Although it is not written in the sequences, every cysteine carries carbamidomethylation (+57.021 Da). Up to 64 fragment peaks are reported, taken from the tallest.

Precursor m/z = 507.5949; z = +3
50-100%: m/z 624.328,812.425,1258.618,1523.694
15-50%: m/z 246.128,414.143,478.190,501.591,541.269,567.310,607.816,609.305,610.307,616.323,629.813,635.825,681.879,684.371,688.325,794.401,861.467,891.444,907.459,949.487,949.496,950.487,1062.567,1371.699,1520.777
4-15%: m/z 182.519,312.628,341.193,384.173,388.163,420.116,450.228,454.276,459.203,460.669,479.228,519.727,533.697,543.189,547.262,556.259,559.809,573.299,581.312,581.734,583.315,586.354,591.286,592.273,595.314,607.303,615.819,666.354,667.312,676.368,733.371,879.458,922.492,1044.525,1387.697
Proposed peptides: {"CINALHQTELHGK": "99%"}
PTMs: only the fixed ones | Chemical formula: C64H105N21O20S | Mass error: +4.2 ppm | Bonds covered: 9 of 12 | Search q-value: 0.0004 | Precursor neutral mass: 1519.763 Da
Annotated peaks: {"624.33": "y11^2+", "812.43": "y7", "684.37": "y6", "246.13": "a2", "794.40": "y7-H2O", "567.31": "y10^2+", "1062.57": "y9", "950.49": "y8 M+1", "949.49": "y8", "501.59": "prec-H2O^3+", "615.82": "y11-NH3^2+", "388.16": "b3", "583.32": "y5", "459.20": "b4", "454.28": "y4", "341.19": "y3", "666.35": "y6-H2O"}

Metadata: The material is from Adineta vaga. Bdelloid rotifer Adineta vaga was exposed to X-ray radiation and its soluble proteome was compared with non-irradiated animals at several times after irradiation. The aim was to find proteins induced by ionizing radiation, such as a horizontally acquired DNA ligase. Sample conditions: material: whole animal soluble protein extract. Cleaved with trypsin. Note that the instrument was timsTOF Pro.